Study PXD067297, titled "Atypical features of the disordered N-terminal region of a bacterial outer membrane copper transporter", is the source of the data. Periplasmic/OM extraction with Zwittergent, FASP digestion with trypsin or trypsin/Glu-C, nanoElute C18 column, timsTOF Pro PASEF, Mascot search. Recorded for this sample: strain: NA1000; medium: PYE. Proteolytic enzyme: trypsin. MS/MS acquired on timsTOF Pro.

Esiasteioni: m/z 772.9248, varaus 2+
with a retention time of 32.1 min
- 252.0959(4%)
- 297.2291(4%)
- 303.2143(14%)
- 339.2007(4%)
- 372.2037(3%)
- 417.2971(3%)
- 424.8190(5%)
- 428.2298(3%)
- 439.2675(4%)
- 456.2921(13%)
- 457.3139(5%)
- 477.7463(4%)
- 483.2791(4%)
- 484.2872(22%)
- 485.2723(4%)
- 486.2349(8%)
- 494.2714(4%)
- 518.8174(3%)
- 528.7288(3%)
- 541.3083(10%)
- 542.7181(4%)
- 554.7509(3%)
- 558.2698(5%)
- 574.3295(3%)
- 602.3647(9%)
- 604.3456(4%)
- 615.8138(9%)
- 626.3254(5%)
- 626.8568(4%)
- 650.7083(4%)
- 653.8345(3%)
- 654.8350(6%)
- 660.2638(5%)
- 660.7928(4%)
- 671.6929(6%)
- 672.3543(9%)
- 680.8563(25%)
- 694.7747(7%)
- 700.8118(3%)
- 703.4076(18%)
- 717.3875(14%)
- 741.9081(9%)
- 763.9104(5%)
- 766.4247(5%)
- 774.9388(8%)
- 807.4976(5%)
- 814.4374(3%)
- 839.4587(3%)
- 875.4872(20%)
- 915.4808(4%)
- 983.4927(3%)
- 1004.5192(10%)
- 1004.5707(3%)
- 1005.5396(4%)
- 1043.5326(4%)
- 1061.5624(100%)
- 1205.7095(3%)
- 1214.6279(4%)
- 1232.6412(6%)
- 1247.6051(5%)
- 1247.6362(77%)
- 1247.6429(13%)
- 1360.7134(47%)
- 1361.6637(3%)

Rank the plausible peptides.
LAIWGQ(+0.98)TATGELKR (confidence 99%)

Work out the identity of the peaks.
| m/z | ion |
|---|---|
| 303.2143 | y2 |
| 428.2298 | internal AIWG |
| 456.2921 | a4 |
| 484.2872 | b4 |
| 486.2349 | internal IWGQ(+0.98) |
| 541.3083 | b5 |
| 602.3647 | y5 |
| 615.8138 | y11-NH3²⁺ |
| 672.3543 | y12-NH3²⁺ |
| 680.8563 | y12²⁺ |
| 703.4076 | y6 |
| 763.9104 | precursor-H2O²⁺ |
| 875.4872 | y8 |
| 983.4927 | b10-NH3 |
| 1004.5192 | y9 |
| 1043.5326 | y10-H2O |
| 1061.5624 | y10 |
| 1247.6362 | y11 |
| 1360.7134 | y12 |